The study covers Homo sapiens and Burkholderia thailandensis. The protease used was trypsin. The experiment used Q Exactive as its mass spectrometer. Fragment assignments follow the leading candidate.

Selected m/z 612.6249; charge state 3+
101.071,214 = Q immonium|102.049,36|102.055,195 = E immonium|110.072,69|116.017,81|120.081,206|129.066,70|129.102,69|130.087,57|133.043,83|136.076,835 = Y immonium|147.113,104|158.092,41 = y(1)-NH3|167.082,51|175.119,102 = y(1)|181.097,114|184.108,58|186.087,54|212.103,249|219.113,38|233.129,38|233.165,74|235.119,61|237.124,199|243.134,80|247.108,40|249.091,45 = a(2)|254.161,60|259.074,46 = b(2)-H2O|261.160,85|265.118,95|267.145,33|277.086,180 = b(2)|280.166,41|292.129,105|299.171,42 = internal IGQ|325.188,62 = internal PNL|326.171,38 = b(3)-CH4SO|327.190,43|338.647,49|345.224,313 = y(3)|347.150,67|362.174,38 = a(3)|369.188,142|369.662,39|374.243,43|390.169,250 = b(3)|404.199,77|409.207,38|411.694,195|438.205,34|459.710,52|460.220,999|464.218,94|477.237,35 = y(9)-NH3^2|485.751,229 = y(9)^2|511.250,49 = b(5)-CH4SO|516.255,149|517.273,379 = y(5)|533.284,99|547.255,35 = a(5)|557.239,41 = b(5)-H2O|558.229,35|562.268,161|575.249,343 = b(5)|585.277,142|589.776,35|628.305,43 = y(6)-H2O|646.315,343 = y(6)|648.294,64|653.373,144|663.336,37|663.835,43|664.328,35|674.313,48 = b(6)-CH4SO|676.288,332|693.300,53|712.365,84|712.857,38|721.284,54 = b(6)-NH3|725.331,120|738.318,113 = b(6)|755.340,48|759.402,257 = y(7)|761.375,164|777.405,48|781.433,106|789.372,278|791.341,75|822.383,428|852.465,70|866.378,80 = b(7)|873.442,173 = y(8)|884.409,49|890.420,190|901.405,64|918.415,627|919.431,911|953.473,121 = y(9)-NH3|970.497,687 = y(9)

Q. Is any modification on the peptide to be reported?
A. Yes: oxidation on M1.

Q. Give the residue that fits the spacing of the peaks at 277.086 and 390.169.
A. Peak-to-peak difference 113.083; matches leucine or isoleucine (L/I), residue mass 113.084.

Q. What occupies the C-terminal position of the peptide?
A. The residue is arginine (R).

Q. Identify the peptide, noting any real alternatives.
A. M(+15.99)EIGQYQPNLEGDGLR
Probability: 0.99
Alternative assignments: none found

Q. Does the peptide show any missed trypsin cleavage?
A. No site was missed.

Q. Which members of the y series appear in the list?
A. y1, y3, y5, y6, y7, y8 and y9.

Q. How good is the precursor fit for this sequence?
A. m/z calculated: 612.6246. Resulting error: +0.5 ppm.

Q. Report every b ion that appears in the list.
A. b2, b3, b5, b6 and b7.